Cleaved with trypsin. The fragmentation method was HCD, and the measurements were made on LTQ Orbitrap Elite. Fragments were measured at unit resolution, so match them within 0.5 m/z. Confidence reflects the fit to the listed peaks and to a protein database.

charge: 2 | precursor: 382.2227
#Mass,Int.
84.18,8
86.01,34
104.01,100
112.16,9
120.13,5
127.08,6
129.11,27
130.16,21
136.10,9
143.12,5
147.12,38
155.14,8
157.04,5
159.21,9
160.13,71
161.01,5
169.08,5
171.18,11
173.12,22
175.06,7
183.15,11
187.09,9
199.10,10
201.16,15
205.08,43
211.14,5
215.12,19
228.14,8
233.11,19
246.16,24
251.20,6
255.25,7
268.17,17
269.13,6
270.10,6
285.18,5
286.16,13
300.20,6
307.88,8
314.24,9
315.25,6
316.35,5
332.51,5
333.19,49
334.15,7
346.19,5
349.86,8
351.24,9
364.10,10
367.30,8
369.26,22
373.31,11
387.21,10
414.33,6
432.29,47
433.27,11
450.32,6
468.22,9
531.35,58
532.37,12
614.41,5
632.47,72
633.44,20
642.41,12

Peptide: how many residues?
Peptide length = 7 residues.

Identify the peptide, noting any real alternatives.
MTVVSVK
Confidence in the match: 0.99

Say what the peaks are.
129.11 y1-18 | 147.12 y1 | 205.08 a2 | 215.12 b2-18 | 228.14 y2-18 | 233.11 b2 | 246.16 y2 | 314.24 b3-18 | 333.19 y3 | 373.31 p-18^2 | 414.33 y4-18 | 432.29 y4 | 433.27 y4 isotope | 531.35 y5 | 532.37 y5 isotope | 614.41 y6-18 | 632.47 y6 | 633.44 y6 isotope

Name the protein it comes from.
Uncharacterized protein (Ccel_1567, B8I2C6, Ruminiclostridium cellulolyticum), residues 82 to 88.